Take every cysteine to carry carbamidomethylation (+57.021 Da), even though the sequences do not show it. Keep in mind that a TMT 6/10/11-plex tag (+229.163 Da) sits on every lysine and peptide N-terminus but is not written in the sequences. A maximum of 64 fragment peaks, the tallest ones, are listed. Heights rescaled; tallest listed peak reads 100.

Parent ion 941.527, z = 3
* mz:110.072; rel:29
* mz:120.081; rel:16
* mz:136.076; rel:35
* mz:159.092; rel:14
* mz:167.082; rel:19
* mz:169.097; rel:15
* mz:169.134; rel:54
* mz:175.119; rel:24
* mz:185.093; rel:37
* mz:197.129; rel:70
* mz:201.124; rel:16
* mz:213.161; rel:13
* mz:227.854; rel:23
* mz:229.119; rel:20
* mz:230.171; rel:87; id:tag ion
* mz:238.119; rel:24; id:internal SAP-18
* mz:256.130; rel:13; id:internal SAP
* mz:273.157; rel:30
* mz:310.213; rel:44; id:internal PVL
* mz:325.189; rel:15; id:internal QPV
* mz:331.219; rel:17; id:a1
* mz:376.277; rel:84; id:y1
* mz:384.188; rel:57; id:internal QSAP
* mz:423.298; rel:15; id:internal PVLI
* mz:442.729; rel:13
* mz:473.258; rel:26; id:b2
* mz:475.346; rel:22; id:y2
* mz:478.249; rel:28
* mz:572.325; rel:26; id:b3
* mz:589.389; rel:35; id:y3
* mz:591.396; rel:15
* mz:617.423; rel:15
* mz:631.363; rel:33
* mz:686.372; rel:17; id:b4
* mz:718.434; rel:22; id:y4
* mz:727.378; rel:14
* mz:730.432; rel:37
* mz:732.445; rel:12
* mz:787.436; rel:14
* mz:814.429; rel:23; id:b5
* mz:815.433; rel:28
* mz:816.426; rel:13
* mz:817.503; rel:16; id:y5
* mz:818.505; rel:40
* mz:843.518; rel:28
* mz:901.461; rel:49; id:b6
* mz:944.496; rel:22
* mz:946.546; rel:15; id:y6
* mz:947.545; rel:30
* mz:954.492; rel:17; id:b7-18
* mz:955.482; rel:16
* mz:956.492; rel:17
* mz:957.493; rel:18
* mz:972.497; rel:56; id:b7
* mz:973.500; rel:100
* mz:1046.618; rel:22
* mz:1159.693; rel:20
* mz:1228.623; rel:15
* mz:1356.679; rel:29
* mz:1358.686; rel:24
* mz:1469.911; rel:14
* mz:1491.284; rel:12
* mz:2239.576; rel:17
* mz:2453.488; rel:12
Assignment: ENVNQSAPSAQPVLIVEVENVK
Certainty: very high
Not ruled out: none
Mods: only the fixed ones
Elemental formula: C118[13C]8H210N30[15N]2O40
Calculated monoisotopic mass: 2821.5591 Da
Bond coverage: 12 of 21
From protein: Lon protease homolog, mitochondrial (Lon, Q7KUT2)
Neutral mass: 2821.559 Da

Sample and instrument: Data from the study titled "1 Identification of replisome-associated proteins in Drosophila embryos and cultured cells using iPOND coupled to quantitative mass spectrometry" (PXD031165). Source species: Drosophila melanogaster. Conditions of this sample: extract: iPOND streptavidin pull-down of EdU-labelled nascent chromatin; multiplexed conditions: EdU pulse and thymidine chase replicates. The digest was prepared with trypsin. Ion dissociation was performed by HCD.